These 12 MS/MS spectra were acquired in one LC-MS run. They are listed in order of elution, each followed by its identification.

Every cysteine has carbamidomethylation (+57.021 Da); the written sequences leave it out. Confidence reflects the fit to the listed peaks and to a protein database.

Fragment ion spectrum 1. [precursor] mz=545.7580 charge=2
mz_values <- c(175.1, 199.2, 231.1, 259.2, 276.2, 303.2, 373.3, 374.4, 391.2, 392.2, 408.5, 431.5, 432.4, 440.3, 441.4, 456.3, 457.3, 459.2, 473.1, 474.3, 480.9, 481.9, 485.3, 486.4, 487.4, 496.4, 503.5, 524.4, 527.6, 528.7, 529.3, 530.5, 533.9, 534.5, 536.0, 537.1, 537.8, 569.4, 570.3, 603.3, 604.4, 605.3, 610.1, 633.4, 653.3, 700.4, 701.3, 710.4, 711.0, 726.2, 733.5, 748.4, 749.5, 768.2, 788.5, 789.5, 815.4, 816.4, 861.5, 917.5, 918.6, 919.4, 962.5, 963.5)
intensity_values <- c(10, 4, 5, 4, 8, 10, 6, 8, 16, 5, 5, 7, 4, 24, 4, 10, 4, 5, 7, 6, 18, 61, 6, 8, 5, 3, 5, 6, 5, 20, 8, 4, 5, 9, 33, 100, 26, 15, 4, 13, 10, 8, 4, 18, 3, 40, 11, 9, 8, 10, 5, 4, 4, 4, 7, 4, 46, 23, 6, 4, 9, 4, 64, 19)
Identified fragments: 175.1 (y1) | 303.2 (y2) | 440.3 (y3) | 569.4 (y4) | 700.4 (y5) | 815.4 (y6) | 962.5 (y7) | 481.9 (y7++) | 276.2 (b2) | 391.2 (b3) | 788.5 (b6) | 259.2 (b2-NH3) | 373.3 (b3-H2O) | 374.4 (b3-NH3) | 633.4 (b5-H2O) | 537.1 (prec-H2O++) | 392.2 (b3 13C) | 441.4 (y3 13C) | 570.3 (y4 13C) | 701.3 (y5 13C) | 789.5 (b6 13C) | 816.4 (y6 13C) | 963.5 (y7 13C)
Leading candidate: KFDMEHQR 99%
Elemental formula: C46H71N15O14S; Calculated mass: 1089.5026 Da; Backbone bonds with an ion: 7 of 7

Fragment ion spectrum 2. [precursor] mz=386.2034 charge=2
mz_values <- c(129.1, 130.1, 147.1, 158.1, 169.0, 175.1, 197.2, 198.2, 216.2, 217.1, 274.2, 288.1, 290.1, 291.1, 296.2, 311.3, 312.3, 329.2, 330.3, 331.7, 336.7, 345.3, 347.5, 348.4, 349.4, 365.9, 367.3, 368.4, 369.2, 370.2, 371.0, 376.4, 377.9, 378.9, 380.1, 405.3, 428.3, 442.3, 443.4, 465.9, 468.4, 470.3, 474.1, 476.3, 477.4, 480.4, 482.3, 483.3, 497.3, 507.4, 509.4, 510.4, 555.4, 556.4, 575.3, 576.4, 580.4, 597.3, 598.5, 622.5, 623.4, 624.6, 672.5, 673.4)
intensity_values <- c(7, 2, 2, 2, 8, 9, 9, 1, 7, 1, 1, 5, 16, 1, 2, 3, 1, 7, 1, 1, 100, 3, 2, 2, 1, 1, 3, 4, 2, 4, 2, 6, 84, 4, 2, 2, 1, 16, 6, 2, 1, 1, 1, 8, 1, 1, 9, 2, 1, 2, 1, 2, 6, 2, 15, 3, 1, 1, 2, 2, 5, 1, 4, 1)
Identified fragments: 175.1 (y1) | 290.1 (y2) | 405.3 (y3) | 476.3 (y4) | 575.3 (y5) | 672.5 (y6) | 336.7 (y6++) | 197.2 (b2) | 296.2 (b3) | 367.3 (b4) | 482.3 (b5) | 477.4 (y4 13C) | 483.3 (b5 13C) | 576.4 (y5 13C) | 673.4 (y6 13C)
Leading candidate: VPVADDR 99%
Elemental formula: C32H54N10O12; Calculated mass: 770.3923 Da; Backbone bonds with an ion: 6 of 6

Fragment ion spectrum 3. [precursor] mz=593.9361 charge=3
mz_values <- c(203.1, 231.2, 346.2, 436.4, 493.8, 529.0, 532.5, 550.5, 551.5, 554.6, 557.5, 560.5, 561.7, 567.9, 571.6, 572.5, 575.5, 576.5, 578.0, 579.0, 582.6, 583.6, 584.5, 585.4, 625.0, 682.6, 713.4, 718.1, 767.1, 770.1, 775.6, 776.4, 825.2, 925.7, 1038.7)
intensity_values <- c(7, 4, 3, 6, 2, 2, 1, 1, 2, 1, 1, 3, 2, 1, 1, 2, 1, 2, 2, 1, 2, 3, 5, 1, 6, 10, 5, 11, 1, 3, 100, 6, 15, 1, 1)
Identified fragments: 436.4 (y7++) | 625.0 (y10++) | 682.6 (y11++) | 718.1 (y12++) | 775.6 (y13++) | 825.2 (y14++) | 231.2 (b2) | 346.2 (b3) | 776.4 (b7-H2O) | 203.1 (a2)
Leading candidate: MVDADFDDQRPVSER 99%
Elemental formula: C73H114N22O28S; Calculated mass: 1778.7894 Da; Backbone bonds with an ion: 6 of 14

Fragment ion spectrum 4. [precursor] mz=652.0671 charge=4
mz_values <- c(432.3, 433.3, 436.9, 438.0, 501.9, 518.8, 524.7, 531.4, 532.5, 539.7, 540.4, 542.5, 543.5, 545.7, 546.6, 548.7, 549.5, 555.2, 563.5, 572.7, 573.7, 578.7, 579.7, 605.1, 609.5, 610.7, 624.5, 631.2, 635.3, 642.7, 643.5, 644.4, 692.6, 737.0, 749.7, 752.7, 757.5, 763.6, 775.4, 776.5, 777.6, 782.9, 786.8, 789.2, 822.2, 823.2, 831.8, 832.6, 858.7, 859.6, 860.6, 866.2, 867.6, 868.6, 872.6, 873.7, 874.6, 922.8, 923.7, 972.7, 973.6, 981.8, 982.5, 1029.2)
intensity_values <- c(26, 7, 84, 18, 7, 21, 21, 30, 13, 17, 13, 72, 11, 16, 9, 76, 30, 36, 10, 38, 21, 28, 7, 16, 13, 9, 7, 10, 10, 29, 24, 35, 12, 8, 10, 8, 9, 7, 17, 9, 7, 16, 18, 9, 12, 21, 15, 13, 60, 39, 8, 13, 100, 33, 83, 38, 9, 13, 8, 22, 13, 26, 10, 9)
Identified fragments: 432.3 (y4) | 531.4 (y5) | 644.4 (y6) | 775.4 (y7) | 872.6 (y8) | 436.9 (y8++) | 866.2 (y15++) | 922.8 (y16++) | 501.9 (b12+++) | 831.8 (b13++) | 867.6 (b14++) | 981.8 (b16++) | 757.5 (y7-H2O) | 631.2 (b5-H2O) | 555.2 (b13+++ or b9++) | 433.3 (y4 13C) | 532.5 (y5 13C) | 776.5 (y7 13C) | 873.7 (y8 13C)
Leading candidate: EMHNHLLFSHQQCAPMLVSPTK 99%
Elemental formula: C113H177N33O32S3; Calculated mass: 2604.2400 Da; Backbone bonds with an ion: 9 of 21

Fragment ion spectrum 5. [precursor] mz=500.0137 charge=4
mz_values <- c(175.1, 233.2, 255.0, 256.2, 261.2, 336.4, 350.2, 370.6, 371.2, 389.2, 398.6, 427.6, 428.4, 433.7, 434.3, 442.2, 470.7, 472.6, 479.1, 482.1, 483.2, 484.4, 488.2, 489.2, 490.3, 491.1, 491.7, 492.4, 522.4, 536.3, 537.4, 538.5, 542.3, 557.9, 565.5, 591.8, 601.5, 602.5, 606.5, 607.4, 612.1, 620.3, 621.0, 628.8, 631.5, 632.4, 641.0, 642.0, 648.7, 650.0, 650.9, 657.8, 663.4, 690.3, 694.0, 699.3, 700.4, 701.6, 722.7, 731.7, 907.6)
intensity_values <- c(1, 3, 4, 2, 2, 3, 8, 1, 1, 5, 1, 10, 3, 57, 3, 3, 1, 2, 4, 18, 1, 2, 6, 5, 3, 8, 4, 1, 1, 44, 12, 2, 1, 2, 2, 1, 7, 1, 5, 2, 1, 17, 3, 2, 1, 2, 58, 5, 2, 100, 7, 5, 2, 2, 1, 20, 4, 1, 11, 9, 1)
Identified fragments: 557.9 (y9++) | 601.5 (y10++) | 650.0 (y11++) | 433.7 (y11+++) | 731.7 (y12++) | 389.2 (b3) | 536.3 (b4) | 699.3 (b5) | 350.2 (b5++) | 442.2 (b7++) | 620.3 (y5-H2O) | 641.0 (y11-H2O++) | 427.6 (y11-H2O+++) | 482.1 (y12-H2O+++) | 722.7 (y12-H2O++ or y12-NH3++) | 537.4 (b4 13C) | 700.4 (b5 13C)
Leading candidate: RMTFYPSAYELIQLHK 90%
Elemental formula: C93H141N23O24S; Calculated mass: 1996.0241 Da; Backbone bonds with an ion: 5 of 15

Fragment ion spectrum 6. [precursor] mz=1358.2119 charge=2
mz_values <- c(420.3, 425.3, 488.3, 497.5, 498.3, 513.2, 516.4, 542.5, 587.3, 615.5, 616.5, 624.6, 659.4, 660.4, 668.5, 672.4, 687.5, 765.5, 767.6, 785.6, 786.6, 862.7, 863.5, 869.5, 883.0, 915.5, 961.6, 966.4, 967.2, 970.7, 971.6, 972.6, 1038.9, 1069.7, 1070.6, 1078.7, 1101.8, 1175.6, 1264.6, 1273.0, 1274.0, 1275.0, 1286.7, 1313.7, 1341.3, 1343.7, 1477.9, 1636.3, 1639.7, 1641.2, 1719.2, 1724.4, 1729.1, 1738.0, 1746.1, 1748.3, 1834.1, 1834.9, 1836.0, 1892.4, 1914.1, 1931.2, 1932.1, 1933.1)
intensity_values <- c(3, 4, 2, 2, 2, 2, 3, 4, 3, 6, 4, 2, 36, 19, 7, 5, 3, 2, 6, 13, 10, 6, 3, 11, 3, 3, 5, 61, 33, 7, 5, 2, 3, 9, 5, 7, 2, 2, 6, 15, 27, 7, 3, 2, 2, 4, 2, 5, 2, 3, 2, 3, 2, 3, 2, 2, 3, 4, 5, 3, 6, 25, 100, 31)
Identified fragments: 425.3 (y3) | 659.4 (y5) | 970.7 (y8) | 1069.7 (y9) | 1834.1 (y17) | 1931.2 (y18) | 966.4 (y18++) | 516.4 (b5) | 785.6 (b8) | 1746.1 (b18) | 498.3 (b5-H2O) | 668.5 (b7-H2O) | 767.6 (b8-H2O) | 961.6 (b10-H2O) | 660.4 (y5 13C) | 1070.6 (y9 13C)
Leading candidate: AVPFTGIVPPPPSIGTDVPVDPHSYR 90%
Elemental formula: C126H191N31O36; Calculated mass: 2714.4068 Da; Backbone bonds with an ion: 7 of 25

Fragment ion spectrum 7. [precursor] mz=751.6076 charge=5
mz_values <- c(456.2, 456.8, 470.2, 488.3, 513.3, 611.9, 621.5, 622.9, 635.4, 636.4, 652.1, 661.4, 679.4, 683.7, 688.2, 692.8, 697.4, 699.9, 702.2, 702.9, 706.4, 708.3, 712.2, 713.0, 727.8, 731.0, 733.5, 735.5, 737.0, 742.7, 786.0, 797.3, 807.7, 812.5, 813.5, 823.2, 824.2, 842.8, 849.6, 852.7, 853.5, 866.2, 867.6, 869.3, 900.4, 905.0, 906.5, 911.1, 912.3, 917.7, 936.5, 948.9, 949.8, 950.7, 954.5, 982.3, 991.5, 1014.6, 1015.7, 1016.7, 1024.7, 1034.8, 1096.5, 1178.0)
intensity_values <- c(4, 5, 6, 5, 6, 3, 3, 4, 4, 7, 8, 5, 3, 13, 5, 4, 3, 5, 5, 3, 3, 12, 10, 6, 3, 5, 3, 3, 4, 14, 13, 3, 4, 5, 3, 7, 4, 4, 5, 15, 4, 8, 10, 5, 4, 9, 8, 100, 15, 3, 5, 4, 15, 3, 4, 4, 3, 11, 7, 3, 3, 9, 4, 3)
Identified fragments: 706.4 (y6) | 1034.8 (y10) | 911.1 (y27+++) | 812.5 (b7) | 1024.7 (b9) | 905.0 (y27-H2O+++) | 813.5 (b7 13C)
Leading candidate: FHAQSLQVLPDSIQSLRPVGTSASTVDAAAHALLPR 90%
Elemental formula: C165H269N49O51; Calculated mass: 3752.9962 Da; Backbone bonds with an ion: 4 of 35

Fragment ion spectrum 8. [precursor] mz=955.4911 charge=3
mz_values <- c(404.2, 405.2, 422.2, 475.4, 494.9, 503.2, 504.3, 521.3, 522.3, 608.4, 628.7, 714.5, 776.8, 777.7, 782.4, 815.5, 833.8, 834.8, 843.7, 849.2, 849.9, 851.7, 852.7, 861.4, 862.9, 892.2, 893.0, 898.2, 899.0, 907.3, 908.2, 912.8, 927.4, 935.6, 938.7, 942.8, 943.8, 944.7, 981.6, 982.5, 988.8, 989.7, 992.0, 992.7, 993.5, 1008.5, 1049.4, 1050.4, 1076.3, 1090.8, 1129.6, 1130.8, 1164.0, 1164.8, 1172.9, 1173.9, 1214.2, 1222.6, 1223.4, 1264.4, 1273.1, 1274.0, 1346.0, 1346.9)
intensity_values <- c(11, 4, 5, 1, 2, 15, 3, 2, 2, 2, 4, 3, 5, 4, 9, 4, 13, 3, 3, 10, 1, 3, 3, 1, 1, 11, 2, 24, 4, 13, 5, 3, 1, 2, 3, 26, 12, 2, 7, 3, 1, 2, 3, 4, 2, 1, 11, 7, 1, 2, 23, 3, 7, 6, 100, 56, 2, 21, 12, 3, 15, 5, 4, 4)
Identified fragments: 714.5 (y6) | 851.7 (y7) | 833.8 (y14++) | 907.3 (y15++) | 942.8 (y16++) | 992.0 (y17++) | 1049.4 (y18++) | 1172.9 (y20++) | 782.4 (y20+++) | 1222.6 (y21++) | 1273.1 (y22++) | 849.2 (y22+++) | 422.2 (b3) | 521.3 (b4) | 608.4 (b5) | 981.6 (b8) | 404.2 (b3-H2O) | 503.2 (b4-H2O) | 898.2 (y15-H2O++ or y23+++) | 405.2 (b3-H2O 13C) | 504.3 (b4-H2O 13C) | 982.5 (b8 13C)
Leading candidate: [Acetyl]-MFTVSCNVAFLCHPAVHHSLLLLR 99%
Elemental formula: C129H202N36O32S3; Calculated mass: 2863.4448 Da; Backbone bonds with an ion: 11 of 23

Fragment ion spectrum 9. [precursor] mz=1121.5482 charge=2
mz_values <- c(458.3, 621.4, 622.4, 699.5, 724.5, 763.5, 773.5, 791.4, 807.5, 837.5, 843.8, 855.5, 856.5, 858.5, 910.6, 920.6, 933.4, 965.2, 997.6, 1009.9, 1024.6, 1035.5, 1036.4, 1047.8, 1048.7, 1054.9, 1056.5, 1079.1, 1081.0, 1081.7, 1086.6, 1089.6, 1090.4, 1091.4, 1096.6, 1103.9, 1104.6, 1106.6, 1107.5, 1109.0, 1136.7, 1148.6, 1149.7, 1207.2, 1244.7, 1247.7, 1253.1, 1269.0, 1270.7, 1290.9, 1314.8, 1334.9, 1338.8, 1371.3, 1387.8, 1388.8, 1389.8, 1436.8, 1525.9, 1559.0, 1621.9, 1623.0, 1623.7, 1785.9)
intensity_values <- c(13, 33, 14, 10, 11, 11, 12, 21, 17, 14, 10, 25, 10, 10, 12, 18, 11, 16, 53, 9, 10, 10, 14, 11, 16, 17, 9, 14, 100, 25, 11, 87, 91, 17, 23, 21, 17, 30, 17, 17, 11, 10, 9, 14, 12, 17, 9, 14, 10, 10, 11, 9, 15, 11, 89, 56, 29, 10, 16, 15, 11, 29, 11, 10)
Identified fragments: 458.3 (y3) | 621.4 (y4) | 807.5 (y5) | 920.6 (y6) | 1106.6 (y7) | 1387.8 (y10) | 965.2 (y15++) | 855.5 (b8) | 1136.7 (b11) | 1621.9 (b14) | 1089.6 (y7-NH3) | 837.5 (b8-H2O) | 622.4 (y4 13C) | 856.5 (b8 13C) | 1107.5 (y7 13C) | 1388.8 (y10 13C)
Leading candidate: EAIGAM[Oxidation]EHPAIWLWYPWR 90%
Elemental formula: C108H148N26O25S; Calculated mass: 2241.0830 Da; Backbone bonds with an ion: 7 of 17

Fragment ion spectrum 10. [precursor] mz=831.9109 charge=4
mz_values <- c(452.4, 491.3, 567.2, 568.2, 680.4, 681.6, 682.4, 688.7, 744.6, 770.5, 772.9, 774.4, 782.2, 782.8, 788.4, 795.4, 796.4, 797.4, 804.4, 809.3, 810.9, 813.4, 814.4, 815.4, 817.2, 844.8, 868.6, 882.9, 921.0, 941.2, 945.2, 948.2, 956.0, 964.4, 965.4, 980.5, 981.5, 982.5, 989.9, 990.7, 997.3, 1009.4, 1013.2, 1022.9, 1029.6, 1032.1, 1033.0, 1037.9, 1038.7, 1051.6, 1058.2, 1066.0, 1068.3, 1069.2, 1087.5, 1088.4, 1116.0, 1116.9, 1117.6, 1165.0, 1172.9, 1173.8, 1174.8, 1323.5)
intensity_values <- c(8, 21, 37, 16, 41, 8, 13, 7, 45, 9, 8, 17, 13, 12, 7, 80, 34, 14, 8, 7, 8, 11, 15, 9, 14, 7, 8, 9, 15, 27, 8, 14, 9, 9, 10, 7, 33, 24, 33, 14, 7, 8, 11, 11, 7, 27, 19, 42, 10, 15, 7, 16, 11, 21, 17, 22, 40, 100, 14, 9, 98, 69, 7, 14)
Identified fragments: 452.4 (y3) | 567.2 (y4) | 680.4 (y5) | 795.4 (y6) | 981.5 (y7) | 491.3 (y7++) | 948.2 (y16++) | 1037.9 (y29+++) | 1087.5 (b22++) | 1116.0 (b23++) | 1172.9 (b24++) | 1323.5 (b26++) | 964.4 (y7-NH3) | 1013.2 (b21-H2O++) | 744.6 (b16++ or b23+++) | 568.2 (y4 13C) | 796.4 (y6 13C) | 982.5 (y7 13C)
Leading candidate: TLPIIAHGDAAISGLGMGHETMGLWDLDNYR 90%
Elemental formula: C146H226N40O45S2; Calculated mass: 3323.6067 Da; Backbone bonds with an ion: 9 of 30

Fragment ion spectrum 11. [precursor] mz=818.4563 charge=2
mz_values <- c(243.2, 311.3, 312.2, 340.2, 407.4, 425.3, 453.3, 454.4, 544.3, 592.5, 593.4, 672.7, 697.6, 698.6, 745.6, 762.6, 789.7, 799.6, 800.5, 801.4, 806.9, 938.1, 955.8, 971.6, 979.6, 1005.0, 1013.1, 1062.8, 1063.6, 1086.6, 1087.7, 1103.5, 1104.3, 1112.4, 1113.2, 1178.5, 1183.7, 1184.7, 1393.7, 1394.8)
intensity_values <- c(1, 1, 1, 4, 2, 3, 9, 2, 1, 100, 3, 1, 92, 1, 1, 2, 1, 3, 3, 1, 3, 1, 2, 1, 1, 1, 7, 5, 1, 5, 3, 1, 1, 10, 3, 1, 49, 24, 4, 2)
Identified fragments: 1086.6 (y9) | 1183.7 (y10) | 592.5 (y10++) | 1393.7 (y12) | 697.6 (y12++) | 340.2 (b3) | 453.3 (b4) | 971.6 (y8-H2O) | 425.3 (a4) | 454.4 (b4 13C) | 1087.7 (y9 13C) | 1184.7 (y10 13C) | 1394.8 (y12 13C)
Leading candidate: LEPLPPEDVLCLLK 90%
Elemental formula: C75H126N16O22S; Calculated mass: 1634.8953 Da; Backbone bonds with an ion: 4 of 13

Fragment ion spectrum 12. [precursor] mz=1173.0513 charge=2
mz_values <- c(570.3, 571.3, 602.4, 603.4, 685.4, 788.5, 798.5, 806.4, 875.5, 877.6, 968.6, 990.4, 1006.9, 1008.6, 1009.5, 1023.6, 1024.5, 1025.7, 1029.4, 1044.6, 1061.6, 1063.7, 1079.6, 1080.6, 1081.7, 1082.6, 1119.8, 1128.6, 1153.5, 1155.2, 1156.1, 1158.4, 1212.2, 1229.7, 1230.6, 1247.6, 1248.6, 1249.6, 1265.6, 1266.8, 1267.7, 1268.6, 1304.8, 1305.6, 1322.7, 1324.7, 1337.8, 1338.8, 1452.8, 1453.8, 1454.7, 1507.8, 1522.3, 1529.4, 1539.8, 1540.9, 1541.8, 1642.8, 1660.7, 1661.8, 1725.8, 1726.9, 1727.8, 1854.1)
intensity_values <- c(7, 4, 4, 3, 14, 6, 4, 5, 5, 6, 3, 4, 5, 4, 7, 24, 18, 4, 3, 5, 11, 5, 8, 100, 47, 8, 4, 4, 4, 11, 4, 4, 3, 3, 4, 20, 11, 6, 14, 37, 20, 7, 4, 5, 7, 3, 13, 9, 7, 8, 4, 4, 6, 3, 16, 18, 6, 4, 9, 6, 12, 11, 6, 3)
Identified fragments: 570.3 (y4) | 685.4 (y5) | 798.5 (y6) | 1023.6 (y8) | 1080.6 (y9) | 1266.8 (y10) | 1337.8 (y11) | 1452.8 (y12) | 1539.8 (y13) | 1725.8 (y14) | 1854.1 (y15) | 806.4 (b7) | 1008.6 (b9) | 1079.6 (b10) | 1265.6 (b11) | 1322.7 (b12) | 1660.7 (b15) | 1063.7 (y9-NH3) | 602.4 (b6-H2O) | 788.5 (b7-H2O) | 875.5 (b8-H2O) | 990.4 (b9-H2O) | 1061.6 (b10-H2O) | 1247.6 (b11-H2O) | 1304.8 (b12-H2O) | 1305.6 (b12-NH3) | 1642.8 (b15-H2O) | 571.3 (y4 13C) | 1024.5 (y8 13C) | 1081.7 (y9 13C) | 1267.7 (y10 13C) | 1338.8 (y11 13C) | 1540.9 (y13 13C) | 1661.8 (b15 13C) | 1726.9 (y14 13C)
Leading candidate: LGTGYQWSDAWGPQIDTFFR 99%
Elemental formula: C110H149N27O31; Calculated mass: 2344.0913 Da; Backbone bonds with an ion: 11 of 19

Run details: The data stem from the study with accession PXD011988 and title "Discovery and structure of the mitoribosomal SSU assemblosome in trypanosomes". The specimen is from Trypanosoma brucei brucei TREU927. Sample details: strain: TREU927; material: affinity-purified mitoribosomal small subunit assembly intermediate. Protein digestion was performed with trypsin. Run on LTQ Orbitrap Elite. Fragment tolerance: 0.5 m/z.